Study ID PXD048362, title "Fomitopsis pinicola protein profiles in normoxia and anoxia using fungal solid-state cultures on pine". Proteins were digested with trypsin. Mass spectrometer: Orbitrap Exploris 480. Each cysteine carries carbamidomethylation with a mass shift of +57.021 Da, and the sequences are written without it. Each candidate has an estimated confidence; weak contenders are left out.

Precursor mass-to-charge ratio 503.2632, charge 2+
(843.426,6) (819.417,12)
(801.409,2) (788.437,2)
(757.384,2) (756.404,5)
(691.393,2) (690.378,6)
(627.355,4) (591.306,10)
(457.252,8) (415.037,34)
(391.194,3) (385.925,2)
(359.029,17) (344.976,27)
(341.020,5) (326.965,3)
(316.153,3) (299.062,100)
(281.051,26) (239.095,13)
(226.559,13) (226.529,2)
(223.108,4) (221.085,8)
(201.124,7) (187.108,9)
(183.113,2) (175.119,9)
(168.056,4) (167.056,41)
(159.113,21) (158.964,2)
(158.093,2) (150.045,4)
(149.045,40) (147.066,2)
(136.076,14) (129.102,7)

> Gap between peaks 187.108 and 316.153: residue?
Measured gap 129.045 versus residue mass 129.043: a match to glutamate (E).

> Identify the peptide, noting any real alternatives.
SVEVTVTDR (near certain)

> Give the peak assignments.
m/z 175.12: y1+
m/z 391.19: y3+
m/z 591.31: y5+
m/z 690.38: y6+
m/z 819.42: y7+
m/z 187.11: b2+
m/z 316.15: b3+
m/z 158.09: y1-NH3+
m/z 801.41: y7-H2O+
m/z 159.11: a2+